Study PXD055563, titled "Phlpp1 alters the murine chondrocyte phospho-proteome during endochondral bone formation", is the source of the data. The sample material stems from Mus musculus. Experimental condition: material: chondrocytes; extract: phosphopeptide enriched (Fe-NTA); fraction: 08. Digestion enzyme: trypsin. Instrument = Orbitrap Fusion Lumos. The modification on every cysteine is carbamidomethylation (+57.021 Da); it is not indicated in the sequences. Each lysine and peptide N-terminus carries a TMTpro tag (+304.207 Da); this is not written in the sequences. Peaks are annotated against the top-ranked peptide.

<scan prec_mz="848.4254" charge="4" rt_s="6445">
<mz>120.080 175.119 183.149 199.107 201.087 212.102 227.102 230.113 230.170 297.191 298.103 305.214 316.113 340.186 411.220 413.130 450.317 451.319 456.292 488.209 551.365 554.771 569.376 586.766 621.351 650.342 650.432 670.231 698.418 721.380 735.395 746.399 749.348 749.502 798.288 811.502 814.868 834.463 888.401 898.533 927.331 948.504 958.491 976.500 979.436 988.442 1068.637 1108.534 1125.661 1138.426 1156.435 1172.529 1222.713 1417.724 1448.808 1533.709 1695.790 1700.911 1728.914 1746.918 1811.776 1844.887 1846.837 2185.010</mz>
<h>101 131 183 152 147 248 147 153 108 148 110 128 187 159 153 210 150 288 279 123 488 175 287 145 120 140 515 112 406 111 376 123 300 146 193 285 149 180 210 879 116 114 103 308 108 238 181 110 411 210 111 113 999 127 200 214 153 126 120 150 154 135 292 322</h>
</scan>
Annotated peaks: y1 (175.119), PGG internal (212.102), tag ion (305.214), LPE internal (340.186), y4 (456.292), y5 (569.376), b5 (650.342), y6 (698.418), b6 (721.380), y7 (811.502), y8 (898.533), b9-H3PO4 (976.500), y10 (1068.637), y11 (1125.661), y12 (1222.713), y14 (1448.808), b13-H3PO4 (1533.709), b15-H2O (1811.776), b16-H3PO4 (1844.887)
First choice: SSGGGAATT(+79.97)PRHS(+79.97)PTLPEPGGLSLELPLAR
Reliability: 55%
Not ruled out: SSGGGAAT(+79.97)TPRHS(+79.97)PTLPEPGGLSLELPLAR, 30%
Taxon: Mus musculus